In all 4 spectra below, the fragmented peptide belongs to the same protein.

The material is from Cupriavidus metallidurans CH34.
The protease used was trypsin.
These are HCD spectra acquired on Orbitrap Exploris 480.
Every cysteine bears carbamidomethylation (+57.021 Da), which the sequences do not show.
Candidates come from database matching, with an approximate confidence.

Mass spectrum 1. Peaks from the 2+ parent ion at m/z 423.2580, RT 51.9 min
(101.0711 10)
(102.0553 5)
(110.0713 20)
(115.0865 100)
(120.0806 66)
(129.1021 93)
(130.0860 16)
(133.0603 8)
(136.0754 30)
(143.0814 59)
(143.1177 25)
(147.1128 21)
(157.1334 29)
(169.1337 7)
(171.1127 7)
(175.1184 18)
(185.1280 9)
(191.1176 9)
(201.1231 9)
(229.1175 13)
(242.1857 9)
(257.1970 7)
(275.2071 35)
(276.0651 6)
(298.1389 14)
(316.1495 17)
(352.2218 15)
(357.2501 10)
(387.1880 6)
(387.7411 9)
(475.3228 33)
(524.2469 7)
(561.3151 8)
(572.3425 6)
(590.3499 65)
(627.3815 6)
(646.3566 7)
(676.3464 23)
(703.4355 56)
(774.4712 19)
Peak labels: y(1) at 147.1128 | y(2) at 275.2071 | y(4) at 475.3228 | y(5) at 590.3499 | y(6) at 703.4355 | y(6)^2+ at 352.2218 | y(7) at 774.4712 | y(7)^2+ at 387.7411 | b(2) at 143.0814 | y(1)-H2O at 129.1021 | y(1)-NH3 at 130.0860 | y(2)-H2O at 257.1970 | y(5)-H2O at 572.3425 | a(2) at 115.0865 | internal AL-CO at 157.1334 | internal AL at 185.1280 | internal SI at 201.1231 | internal LD at 229.1175 | internal IK at 242.1857 | internal LDS-H2O at 298.1389 | internal LDS at 316.1495 | internal ALDS at 387.1880
Suggested sequence: AALDSIKK 0.99

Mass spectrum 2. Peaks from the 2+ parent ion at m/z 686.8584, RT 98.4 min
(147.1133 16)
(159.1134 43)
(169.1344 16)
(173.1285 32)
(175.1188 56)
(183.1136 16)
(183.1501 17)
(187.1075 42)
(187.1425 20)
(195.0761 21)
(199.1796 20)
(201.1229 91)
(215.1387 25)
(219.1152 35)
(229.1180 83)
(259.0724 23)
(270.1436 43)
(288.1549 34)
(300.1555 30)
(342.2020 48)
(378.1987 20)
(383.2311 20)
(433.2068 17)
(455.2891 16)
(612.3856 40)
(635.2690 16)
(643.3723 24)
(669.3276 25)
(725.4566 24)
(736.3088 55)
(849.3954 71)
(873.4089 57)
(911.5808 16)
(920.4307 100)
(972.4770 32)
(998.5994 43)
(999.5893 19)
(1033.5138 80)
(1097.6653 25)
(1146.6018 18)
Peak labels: y(1) at 147.1133 | y(4) at 378.1987 | y(9) at 873.4089 | y(10) at 972.4770 | b(2) at 187.1075 | b(3) at 288.1549 | b(3)-H2O at 270.1436 | b(4)-H2O at 383.2311 | a(2) at 159.1134
Suggested sequence: SVTLVGFGSFSSGK 0.99

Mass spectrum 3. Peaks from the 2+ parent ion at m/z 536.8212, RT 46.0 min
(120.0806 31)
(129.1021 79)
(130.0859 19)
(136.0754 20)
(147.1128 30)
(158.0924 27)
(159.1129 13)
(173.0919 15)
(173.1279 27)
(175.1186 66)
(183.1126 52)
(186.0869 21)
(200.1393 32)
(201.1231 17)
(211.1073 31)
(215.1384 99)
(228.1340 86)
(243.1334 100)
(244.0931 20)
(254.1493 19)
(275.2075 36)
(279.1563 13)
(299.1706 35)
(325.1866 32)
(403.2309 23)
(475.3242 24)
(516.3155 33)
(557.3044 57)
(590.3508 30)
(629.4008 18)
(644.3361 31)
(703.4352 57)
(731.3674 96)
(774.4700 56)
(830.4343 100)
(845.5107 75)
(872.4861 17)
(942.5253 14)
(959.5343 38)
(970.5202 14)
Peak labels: y(1) at 147.1128 | y(2) at 275.2075 | y(4) at 475.3242 | y(5) at 590.3508 | y(6) at 703.4352 | y(7) at 774.4700 | y(8) at 845.5107 | b(2) at 228.1340 | b(3) at 299.1706 | y(1)-H2O at 129.1021 | y(1)-NH3 at 130.0859 | y(9)-NH3 at 942.5253 | b(2)-NH3 at 211.1073 | a(2) at 200.1393
Suggested sequence: LNAALDSIKK 0.99

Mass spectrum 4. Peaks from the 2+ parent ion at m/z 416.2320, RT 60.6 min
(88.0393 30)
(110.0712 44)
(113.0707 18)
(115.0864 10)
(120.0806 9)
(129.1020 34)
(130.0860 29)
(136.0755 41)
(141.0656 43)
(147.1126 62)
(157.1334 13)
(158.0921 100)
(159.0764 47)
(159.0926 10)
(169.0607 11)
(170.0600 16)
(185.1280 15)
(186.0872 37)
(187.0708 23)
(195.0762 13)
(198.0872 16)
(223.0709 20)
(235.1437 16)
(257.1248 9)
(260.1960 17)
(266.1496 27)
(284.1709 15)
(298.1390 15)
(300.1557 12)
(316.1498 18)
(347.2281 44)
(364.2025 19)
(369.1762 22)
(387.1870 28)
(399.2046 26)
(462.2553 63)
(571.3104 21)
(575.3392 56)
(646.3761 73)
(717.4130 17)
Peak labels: y(1) at 147.1126 | y(2) at 260.1960 | y(3) at 347.2281 | y(4) at 462.2553 | y(5) at 575.3392 | y(6) at 646.3761 | y(7) at 717.4130 | b(2) at 186.0872 | b(3) at 257.1248 | y(1)-H2O at 129.1020 | y(1)-NH3 at 130.0860 | b(2)-NH3 at 169.0607 | a(2) at 158.0921 | internal AL-CO at 157.1334 | internal AL at 185.1280 | internal LDS-H2O at 298.1390 | internal ALD at 300.1557 | internal LDS at 316.1498 | internal ALDS at 387.1870 | immonium D at 88.0393
Suggested sequence: NAALDSIK 0.99

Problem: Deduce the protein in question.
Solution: Histone-like bacterial DNA-binding protein (hupB, Q1LE15).

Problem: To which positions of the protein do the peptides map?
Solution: LNAALDSIKK (25-34), NAALDSIK (26-33), AALDSIKK (27-34), SVTLVGFGSFSSGK (41-54).

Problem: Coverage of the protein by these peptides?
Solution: That is 24 of 93 residues, so 26%.